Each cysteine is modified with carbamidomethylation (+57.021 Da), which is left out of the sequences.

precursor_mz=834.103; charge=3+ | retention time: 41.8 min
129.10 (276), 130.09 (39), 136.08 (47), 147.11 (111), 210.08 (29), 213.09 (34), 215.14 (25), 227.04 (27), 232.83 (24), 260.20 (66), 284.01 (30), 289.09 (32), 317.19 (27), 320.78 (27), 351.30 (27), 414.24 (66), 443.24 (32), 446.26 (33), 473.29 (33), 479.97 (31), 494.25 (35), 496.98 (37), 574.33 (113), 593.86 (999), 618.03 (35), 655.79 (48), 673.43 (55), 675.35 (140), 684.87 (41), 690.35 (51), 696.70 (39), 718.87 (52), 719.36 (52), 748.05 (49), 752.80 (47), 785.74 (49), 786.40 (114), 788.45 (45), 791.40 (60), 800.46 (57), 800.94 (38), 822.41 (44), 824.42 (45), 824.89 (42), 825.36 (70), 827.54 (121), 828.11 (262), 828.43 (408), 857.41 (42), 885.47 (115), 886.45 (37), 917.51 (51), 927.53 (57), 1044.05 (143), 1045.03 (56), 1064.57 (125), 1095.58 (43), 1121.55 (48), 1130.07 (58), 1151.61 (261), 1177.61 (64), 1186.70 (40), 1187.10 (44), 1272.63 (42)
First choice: KLGDMRNSATFKSFEDRVGTIK
Confidence: good, 90%
Intensity explained: 43% | Bonds covered: 9 of 21
Assignments: y(1) +K at 147.11; y(2) +I at 260.20; y(6) at 673.43; y(7) +D at 788.45; y(8) +E at 917.51; y(9) +F at 1064.57; y(10) +S at 1151.61; y(18) 2+ at 1044.05; y(20) 2+ +GD at 1130.07; b(4) at 414.24; b(12) 2+ at 675.35; b(13) 2+ +S at 718.87; b(21) 2+ at 1177.61; y(1)-H2O at 129.10; y(1)-NH3 at 130.09; y(20)-NH3 2+ at 1121.55; precursor-H2O 3+ at 828.11; precursor-NH3 3+ at 828.43; b(13) 2+ isotope at 719.36

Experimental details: The sample is from Homo sapiens. Cleavage enzyme: trypsin. Method used for fragmentation: HCD.